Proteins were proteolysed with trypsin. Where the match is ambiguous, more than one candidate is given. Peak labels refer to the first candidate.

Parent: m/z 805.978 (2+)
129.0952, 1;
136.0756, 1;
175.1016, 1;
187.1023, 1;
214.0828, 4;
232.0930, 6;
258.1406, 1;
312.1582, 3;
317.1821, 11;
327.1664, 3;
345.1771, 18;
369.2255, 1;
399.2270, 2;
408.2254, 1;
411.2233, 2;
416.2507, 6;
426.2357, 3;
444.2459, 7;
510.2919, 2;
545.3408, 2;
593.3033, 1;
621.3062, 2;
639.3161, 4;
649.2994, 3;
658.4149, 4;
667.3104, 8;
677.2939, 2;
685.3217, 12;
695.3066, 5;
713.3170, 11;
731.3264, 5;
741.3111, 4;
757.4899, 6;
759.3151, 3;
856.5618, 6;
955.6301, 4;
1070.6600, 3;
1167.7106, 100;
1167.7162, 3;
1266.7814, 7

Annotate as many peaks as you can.
y5 at 545.3408 | y7 +VI at 757.4899 | y8 +V at 856.5618 | y9 +V at 955.6301 | y10 +D at 1070.6600 | y11 +P at 1167.7106 | y12 +V at 1266.7814 | b3 +SSG at 232.0930 | b4 +L at 345.1771 | b5 +V at 444.2459 | b3-H2O at 214.0828 | b4-H2O at 327.1664 | b5-H2O at 426.2357 | a4 at 317.1821 | a5 at 416.2507 | internal VPD at 312.1582 | internal VPDV at 411.2233 | internal PDVVV at 510.2919

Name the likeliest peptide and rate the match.
SSGLVPDVVVIVATVR
Assignment confidence: 99%

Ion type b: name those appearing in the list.
b3, b4 and b5.

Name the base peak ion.
The peak at m/z 1167.7106 is y11: the last 11 residues (PDVVVIVATVR), charge 1+.

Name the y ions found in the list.
y5, y7, y8, y9, y10, y11 and y12.